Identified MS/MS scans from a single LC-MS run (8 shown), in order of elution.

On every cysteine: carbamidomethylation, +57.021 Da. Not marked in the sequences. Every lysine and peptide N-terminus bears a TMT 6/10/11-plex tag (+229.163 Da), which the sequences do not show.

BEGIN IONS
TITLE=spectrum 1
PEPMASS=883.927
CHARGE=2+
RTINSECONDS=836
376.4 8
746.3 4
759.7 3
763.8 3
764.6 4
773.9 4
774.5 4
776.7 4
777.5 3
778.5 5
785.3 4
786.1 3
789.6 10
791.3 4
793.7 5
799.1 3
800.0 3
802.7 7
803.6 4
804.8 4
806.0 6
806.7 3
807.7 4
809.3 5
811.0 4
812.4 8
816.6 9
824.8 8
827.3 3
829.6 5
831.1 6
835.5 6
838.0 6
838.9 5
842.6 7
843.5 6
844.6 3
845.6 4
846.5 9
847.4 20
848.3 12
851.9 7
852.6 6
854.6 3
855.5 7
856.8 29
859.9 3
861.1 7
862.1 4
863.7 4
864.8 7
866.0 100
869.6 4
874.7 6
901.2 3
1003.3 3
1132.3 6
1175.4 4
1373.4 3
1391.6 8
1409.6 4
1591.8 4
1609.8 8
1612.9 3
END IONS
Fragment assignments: {"376.4": "y1", "764.6": "y5", "1409.6": "y12", "846.5": "a8"}
Best hit: AGGEGGSEEEGSDK, probability 90%
Calculated mass: 1765.8372 Da
Bonds covered: 3 of 13
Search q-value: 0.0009

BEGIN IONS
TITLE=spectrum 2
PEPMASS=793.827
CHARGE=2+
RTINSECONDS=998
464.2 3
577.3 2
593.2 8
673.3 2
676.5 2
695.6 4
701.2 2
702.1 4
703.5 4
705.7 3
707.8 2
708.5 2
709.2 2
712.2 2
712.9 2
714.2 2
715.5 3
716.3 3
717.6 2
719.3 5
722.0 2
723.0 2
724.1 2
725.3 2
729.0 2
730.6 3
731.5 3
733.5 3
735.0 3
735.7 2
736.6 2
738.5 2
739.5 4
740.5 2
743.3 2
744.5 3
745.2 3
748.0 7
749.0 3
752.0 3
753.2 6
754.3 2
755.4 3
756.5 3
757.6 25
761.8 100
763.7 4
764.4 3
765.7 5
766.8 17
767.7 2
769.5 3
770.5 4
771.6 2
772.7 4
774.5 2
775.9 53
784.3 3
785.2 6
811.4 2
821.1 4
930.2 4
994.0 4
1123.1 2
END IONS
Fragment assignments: {"464.2": "y3", "593.2": "y4"}
Best hit: NCM(ox)DIDECER, probability 90%
Calculated mass: 1585.6374 Da
Bonds covered: 2 of 9
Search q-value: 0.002

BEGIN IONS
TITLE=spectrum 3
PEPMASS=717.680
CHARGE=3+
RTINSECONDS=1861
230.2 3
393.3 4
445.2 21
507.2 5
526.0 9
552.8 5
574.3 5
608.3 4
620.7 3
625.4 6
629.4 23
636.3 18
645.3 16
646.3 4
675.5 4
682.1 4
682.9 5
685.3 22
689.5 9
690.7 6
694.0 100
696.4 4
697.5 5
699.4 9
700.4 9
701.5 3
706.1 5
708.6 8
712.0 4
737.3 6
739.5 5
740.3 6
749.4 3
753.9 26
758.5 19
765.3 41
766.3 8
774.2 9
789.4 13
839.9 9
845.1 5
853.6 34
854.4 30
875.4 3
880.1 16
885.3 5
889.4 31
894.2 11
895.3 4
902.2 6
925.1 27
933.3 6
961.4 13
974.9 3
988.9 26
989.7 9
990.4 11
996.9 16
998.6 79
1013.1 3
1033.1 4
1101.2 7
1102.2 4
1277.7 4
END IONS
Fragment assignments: {"445.2": "y4", "574.3": "y5", "645.3": "y6", "774.2": "y7", "629.4": "y11++", "694.0": "y12++", "758.5": "y13++", "880.1": "y15++", "393.3": "b1", "507.2": "b2", "636.3": "b3", "765.3": "b4", "526.0": "b6++", "625.4": "b8++", "689.5": "b9++", "753.9": "b10++", "789.4": "b11++", "853.6": "b12++", "889.4": "b13++", "925.1": "b14++", "988.9": "b15++", "885.3": "y8-NH3", "749.4": "y13-H2O++", "608.3": "a3", "737.3": "a4", "685.3": "y12-NH3++ or y12-H2O++", "646.3": "y6 isotope", "766.3": "b4 isotope"}
Best hit: YNEEERAQQEAEAAQR, probability 99%
Calculated mass: 2150.0191 Da
Bonds covered: 14 of 15
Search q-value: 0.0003

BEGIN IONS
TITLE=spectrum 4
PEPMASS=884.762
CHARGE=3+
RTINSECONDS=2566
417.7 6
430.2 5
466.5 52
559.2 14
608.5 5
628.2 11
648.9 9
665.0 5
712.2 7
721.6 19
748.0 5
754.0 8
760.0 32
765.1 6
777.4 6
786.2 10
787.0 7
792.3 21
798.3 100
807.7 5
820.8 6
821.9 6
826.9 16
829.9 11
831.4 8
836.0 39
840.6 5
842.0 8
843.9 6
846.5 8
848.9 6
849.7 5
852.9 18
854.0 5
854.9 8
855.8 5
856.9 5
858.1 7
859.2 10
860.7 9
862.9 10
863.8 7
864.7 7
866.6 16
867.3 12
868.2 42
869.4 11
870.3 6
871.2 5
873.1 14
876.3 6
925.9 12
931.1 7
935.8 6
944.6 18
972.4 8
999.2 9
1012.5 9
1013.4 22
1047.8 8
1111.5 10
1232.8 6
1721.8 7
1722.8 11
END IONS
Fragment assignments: {"628.2": "y5", "1721.8": "y15", "1047.8": "y18++", "430.2": "b2", "559.2": "b3", "466.5": "b6++", "608.5": "b9++", "786.2": "b12++", "944.6": "b15++", "1013.4": "b16++", "798.3": "b19+++", "836.0": "b20+++", "876.3": "y7-NH3", "777.4": "b12-H2O++", "721.6": "b17+++ or b11++", "760.0": "b18+++ or y13-H2O++"}
Best hit: TVETRDGQVINETSQHHDDLE, probability 90%
Calculated mass: 2651.2626 Da
Bonds covered: 9 of 20
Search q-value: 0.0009

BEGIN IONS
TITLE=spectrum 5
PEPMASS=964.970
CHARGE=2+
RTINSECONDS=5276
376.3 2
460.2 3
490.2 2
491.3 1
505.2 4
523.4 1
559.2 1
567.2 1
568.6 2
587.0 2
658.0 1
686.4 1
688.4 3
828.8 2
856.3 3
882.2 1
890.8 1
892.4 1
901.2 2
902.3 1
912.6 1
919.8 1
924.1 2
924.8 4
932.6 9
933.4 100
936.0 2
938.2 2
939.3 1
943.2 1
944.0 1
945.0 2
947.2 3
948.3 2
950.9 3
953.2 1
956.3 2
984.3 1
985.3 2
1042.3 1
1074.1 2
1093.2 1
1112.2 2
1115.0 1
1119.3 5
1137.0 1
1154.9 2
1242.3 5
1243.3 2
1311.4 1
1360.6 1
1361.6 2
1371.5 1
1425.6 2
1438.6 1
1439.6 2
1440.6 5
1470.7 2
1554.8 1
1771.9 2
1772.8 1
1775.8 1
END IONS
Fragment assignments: {"505.2": "b2"}
Best hit: CDFTQM(ox)SQYFK, probability 90%
Calculated mass: 1927.9214 Da
Bonds covered: 1 of 10
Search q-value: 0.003

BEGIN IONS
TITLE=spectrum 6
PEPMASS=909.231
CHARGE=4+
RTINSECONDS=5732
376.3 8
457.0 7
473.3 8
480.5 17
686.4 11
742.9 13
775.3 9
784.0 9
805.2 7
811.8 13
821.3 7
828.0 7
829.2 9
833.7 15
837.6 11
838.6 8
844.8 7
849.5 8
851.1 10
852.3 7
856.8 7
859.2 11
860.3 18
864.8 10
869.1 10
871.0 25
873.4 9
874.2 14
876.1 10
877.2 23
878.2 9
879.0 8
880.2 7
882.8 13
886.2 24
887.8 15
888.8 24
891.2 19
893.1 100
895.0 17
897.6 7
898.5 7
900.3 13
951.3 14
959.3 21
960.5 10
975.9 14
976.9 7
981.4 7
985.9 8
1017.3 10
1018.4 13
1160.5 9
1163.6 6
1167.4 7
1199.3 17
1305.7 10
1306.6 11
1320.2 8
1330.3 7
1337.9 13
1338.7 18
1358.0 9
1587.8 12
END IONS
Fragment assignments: {"376.3": "y1", "805.2": "y6", "480.5": "y8++", "837.6": "y12++", "895.0": "y13++", "1017.3": "y15++", "1167.4": "y18++", "1358.0": "b8", "859.2": "b11++", "981.4": "b13++", "1338.7": "b17++"}
Best hit: M(ox)KLEPNLGEDDEDKDLEPGPSGTSK, probability 99%
Calculated mass: 3632.8903 Da
Bonds covered: 9 of 24
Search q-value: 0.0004

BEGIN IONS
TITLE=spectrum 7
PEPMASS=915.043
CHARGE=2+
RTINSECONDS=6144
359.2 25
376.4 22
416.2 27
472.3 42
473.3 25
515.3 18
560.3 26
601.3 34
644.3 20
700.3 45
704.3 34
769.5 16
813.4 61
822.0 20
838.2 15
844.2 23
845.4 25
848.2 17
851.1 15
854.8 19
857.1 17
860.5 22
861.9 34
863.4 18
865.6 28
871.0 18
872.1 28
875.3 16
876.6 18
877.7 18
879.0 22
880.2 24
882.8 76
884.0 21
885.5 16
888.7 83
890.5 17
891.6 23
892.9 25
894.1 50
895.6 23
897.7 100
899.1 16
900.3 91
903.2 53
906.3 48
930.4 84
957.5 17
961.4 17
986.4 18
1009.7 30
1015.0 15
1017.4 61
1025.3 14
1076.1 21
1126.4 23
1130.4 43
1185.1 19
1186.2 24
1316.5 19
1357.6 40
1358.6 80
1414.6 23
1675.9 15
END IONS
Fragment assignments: {"376.4": "y1", "961.4": "y6", "1357.6": "y10", "359.2": "b1", "472.3": "b2", "769.5": "b5", "845.4": "y5-NH3", "906.3": "parent-H2O++"}
Best hit: EIPVTVVQETQK, probability 90%
Calculated mass: 1828.0712 Da
Bonds covered: 5 of 11
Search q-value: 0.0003

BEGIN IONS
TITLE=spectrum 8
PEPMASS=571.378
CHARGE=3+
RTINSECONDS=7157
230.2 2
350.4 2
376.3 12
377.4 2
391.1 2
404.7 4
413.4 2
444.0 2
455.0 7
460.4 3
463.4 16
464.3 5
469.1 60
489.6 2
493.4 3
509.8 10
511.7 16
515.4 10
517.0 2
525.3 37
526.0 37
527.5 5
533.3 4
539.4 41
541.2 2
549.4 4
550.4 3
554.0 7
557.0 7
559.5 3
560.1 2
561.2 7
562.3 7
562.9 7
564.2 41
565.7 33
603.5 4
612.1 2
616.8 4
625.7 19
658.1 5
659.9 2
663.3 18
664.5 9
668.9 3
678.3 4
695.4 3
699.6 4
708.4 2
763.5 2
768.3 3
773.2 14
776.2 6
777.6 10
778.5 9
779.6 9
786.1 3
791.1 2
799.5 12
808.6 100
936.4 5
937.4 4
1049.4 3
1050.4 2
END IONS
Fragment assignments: {"376.3": "y1", "463.4": "y2", "564.2": "y3", "663.3": "y4", "509.8": "y7++", "695.4": "b4", "808.6": "b5", "404.7": "b5++", "469.1": "b6++", "525.3": "b7++", "625.7": "b9++", "668.9": "b10++", "565.7": "parent-H2O+++", "377.4": "y1 isotope", "464.3": "y2 isotope", "664.5": "y4 isotope"}
Best hit: RPLVLQLVTSK, probability 99%
Calculated mass: 1711.1126 Da
Bonds covered: 7 of 10
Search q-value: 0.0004

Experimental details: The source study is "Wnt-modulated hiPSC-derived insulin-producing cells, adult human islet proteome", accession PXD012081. Organism of origin: Homo sapiens. Experimental condition: run type: fraction series; material: hiPSC-derived pancreatic endocrine cells and adult pancreatic islets (mixed in TMT pool); extract: basic pH reversed-phase peptide fraction. The proteins were cleaved with trypsin. Spectra from Orbitrap Fusion, fragmentation method CID. MS2 resolution: low (0.5 m/z tolerance).